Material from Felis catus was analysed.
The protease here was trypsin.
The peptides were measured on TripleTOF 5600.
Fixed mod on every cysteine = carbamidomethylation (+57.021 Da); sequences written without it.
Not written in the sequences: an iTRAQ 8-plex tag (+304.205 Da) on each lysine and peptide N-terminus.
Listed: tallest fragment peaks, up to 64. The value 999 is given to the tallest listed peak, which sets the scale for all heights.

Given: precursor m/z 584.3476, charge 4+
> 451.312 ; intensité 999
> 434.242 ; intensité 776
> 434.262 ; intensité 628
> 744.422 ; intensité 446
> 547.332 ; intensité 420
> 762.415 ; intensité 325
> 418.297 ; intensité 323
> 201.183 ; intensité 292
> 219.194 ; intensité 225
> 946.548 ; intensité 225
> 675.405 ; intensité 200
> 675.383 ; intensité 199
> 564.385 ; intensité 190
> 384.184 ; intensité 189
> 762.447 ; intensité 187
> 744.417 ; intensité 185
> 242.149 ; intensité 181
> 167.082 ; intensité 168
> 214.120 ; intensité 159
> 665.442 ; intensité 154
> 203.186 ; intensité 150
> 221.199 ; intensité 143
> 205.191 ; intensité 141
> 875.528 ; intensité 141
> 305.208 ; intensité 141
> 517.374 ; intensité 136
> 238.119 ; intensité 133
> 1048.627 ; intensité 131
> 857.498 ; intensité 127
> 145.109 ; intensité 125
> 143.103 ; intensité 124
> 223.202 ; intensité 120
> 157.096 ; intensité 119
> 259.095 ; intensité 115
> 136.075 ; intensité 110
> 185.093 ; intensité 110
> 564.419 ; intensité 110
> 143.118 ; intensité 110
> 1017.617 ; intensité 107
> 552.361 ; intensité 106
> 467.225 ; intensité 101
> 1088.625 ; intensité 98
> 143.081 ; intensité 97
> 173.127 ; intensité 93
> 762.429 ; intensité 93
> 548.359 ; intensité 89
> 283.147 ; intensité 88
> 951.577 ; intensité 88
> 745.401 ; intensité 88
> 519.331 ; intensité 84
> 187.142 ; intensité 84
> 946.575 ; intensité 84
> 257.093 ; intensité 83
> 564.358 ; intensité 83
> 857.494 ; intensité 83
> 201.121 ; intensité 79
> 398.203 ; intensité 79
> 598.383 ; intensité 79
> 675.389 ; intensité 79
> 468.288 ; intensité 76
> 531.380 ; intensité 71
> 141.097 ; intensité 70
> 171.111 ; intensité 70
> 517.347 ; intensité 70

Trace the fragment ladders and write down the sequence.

The precursor ion (m/z 584.3476, charge 4+) has a neutral mass of 2333.361 Da.

With water plus a proton (19.018) as the starting point, the y ladder from the C-terminus reads:
y1 451.312: +432.294 = K(+304.21)
y3 665.442: +214.130 = a gap, perhaps L/I + T
y? 951.577: +286.135 = an unresolved gap
y? 1048.627: +97.050 = P
Going from the last y ion to the whole peptide (MH+): 1285.74 = an unresolved gap

Beginning at a proton (1.007), read the b ions from the N-terminus:
b1 434.262: +433.255 = E with the terminal +304.21
b2 547.332: +113.070 = L/I
b3 675.405: +128.073 = Q
b4 762.429: +87.024 = S
b5 875.528: +113.099 = L/I
b6 946.548: +71.020 = A
b8 1088.625: +142.077 = a mass that would fit A + A

The complement of y 1048.627 lies 198.12 from b 1088.625: a mass that would fit V + V

Sequence with mass gaps: ELQSLA[142.077 Da][198.12 Da]P[286.135 Da][214.130 Da]K. Mass does not tell L from I, so L stands for either.

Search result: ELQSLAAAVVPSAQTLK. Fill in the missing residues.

142.077 Da is AA, whose residues add up to 142.074.
198.12 Da is VV, whose residues add up to 198.137.
286.135 Da is SAQ, whose residues add up to 286.128.
214.130 Da is TL, whose residues add up to 214.132.
The whole peptide comes to 2333.378 Da, against 2333.361 measured.

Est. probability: 0.99
Identified fragments: 451.312 -> y1 | 434.262 -> b1 | 547.332 -> b2 | 946.548 -> b6 | 675.405 -> b3 | 384.184 -> internal PSAQ | 744.417 -> b4-H2O | 242.149 -> internal AAV | 214.120 -> internal AAA | 665.442 -> y3 | 875.528 -> b5 | 1048.627 -> y7 | 857.498 -> b5-H2O | 1088.625 -> b8 | 762.429 -> b4 | 951.577 -> y6 | 745.401 -> b4-NH3